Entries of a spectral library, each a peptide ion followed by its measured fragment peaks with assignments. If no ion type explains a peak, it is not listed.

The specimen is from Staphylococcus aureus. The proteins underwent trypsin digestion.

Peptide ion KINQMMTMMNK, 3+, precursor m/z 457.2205
101.071 4.8 [immonium Q]
104.053 100.0 [immonium M]
129.102 57.1 [y1-H2O]
130.086 11.2 [y1-NH3]
147.113 14.4 [y1]
244.129 8.0 [y2-NH3]
261.156 32.0 [y2]
339.204 5.1 [b3-NH3]
346.124 4.5 [int(MMT-H2O)]
356.229 9.4 [b3]
364.133 4.8 [int(MMT)]
374.149 7.0 [int(NQM)]
375.168 5.1 [y3-NH3]
392.196 36.6 [y3]
467.262 25.6 [b4-NH3]
484.289 30.1 [b4]
523.237 24.2 [y4]
587.333 5.2 [a5]
598.299 11.4 [b5-NH3]
615.328 30.2 [b5]
624.285 52.4 [y5]
737.313 7.9 [y6-H2O]
755.323 19.7 [y6]
Confidence: 0.99

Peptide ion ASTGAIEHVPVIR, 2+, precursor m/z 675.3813
159.077 12.2 [b2]
175.119 32.9 [y1]
230.113 12.1 [int(TGA)]
242.114 7.3 [b3-H2O]
267.109 6.1 [int(EH)]
288.204 5.3 [y2]
299.135 9.7 [b4-H2O]
317.145 5.8 [b4]
360.186 6.8 [a5]
360.730 6.6 [y6++]
366.178 5.4 [int(EHV)]
370.172 14.8 [b5-H2O]
388.185 22.8 [b5]
481.793 16.2 [y8++]
484.325 100.0 [y4]
517.314 9.6 [y9++]
545.825 24.3 [y10++]
583.393 43.2 [y5]
587.346 6.9 [y11-H2O++]
596.346 24.2 [y11++]
630.314 5.5 [b7]
639.858 13.9 [y12++]
666.372 13.5 [precursor-H2O++]
720.451 72.0 [y6]
739.372 11.1 [a8]
767.367 20.2 [b8]
849.493 80.4 [y7]
866.442 22.0 [b9]
962.580 40.1 [y8]
1033.607 7.7 [y9]
1090.631 17.7 [y10]
Confidence: 0.99

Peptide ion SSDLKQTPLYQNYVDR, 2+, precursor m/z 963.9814
175.119 13.9 [y1]
242.186 4.6 [int(LK)]
257.160 3.1 [int(KQ)]
272.087 9.7 [b3-H2O]
290.098 35.7 [b3]
358.209 3.8 [int(KQT)]
375.187 10.9 [a4]
389.215 4.8 [y3]
403.182 14.1 [b4]
531.277 4.0 [b5]
641.327 6.5 [b6-H2O]
659.337 21.3 [b6]
666.326 4.8 [y5]
742.375 3.7 [b7-H2O]
753.896 2.5 [y12-H2O++]
760.386 20.1 [b7]
762.893 13.1 [y12++]
794.384 9.7 [y6]
810.925 5.2 [y13-NH3++]
819.438 9.0 [y13++]
954.970 10.5 [precursor-H2O++]
957.441 9.4 [y7]
1167.578 100.0 [y9]
1268.628 58.4 [y10]
1378.673 6.0 [y11-H2O]
1379.665 9.8 [y11-NH3]
1396.691 47.4 [y11]
1524.783 10.1 [y12]
Confidence: 0.99

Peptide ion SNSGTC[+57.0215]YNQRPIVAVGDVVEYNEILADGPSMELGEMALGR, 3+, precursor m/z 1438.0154
343.160 4.3 [int(AVGD)]
345.225 12.6 [y3]
357.178 5.4 [int(NEI)]
407.158 8.5 [int(EYN)]
416.263 11.0 [y4]
536.200 8.3 [int(EYNE)]
547.304 14.9 [y5]
676.346 5.1 [y6]
733.368 25.1 [y7]
846.454 19.9 [y8]
910.428 7.4 [b17++]
975.499 21.4 [y9]
1074.010 5.5 [b20++]
1074.523 8.5 [y20-H2O++]
1106.536 7.0 [y10]
1168.482 19.9 [b10]
1268.589 9.9 [b23-NH3++]
1277.094 8.6 [b23++]
1277.597 23.0 [b23++ isotope]
1290.624 39.5 [y12]
1325.132 5.3 [b24-NH3++]
1347.645 100.0 [y13]
1378.626 7.6 [b12]
1379.626 8.0 [b12 isotope]
1444.671 5.0 [y14-H2O]
1449.695 4.3 [a13]
1462.670 66.3 [y14]
1477.692 22.9 [b13]
1515.705 6.4 [y15-H2O]
1531.705 4.8 [b14-NH3]
1533.709 78.3 [y15]
1548.731 13.1 [b14]
1646.798 65.6 [y16]
1759.892 15.8 [y17]
1819.829 8.5 [b17]
1888.924 6.1 [y18]
1918.907 8.3 [b18]
2002.945 9.3 [y19]
2147.012 7.5 [b20]
2166.030 6.6 [y20]
2310.079 4.7 [b21]
Confidence: 0.98

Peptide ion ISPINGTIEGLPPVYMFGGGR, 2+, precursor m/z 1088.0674
175.119 2.6 [y1]
183.150 8.0 [int(PI-CO)]
185.094 1.5 [int(SP)]
211.144 3.6 [int(PI)]
215.141 1.5 [int(TI)]
280.166 3.6 [b3-H2O]
298.176 2.8 [b3]
325.188 8.7 [int(PIN)]
346.185 3.1 [y4]
382.209 1.6 [int(PING)]
412.222 2.4 [int(SPIN)]
483.256 3.9 [int(PINGT)]
493.254 4.6 [y5]
525.302 1.7 [b5]
540.772 1.5 [y10++]
596.339 2.2 [int(PINGTI)]
624.292 3.5 [y6]
665.363 4.2 [b7-H2O]
683.375 3.2 [b7]
778.446 2.2 [b8-H2O]
787.358 4.1 [y7]
925.503 1.8 [b9]
964.522 1.7 [b10-H2O]
965.499 2.7 [b10-NH3]
979.010 1.7 [y19-H2O++]
982.520 3.1 [b10]
983.484 6.4 [y9]
1063.511 2.8 [y10-NH3]
1078.577 1.9 [b11-NH3]
1080.533 100.0 [y10]
1095.608 3.3 [b11]
1193.619 4.5 [y11]
1250.638 21.1 [y12]
1379.683 24.4 [y13]
1492.773 12.0 [y14]
1593.813 5.8 [y15]
1633.806 2.0 [y16-NH3]
1650.845 8.6 [y16]
1764.883 8.4 [y17]
1877.956 1.9 [y18]
Confidence: 0.99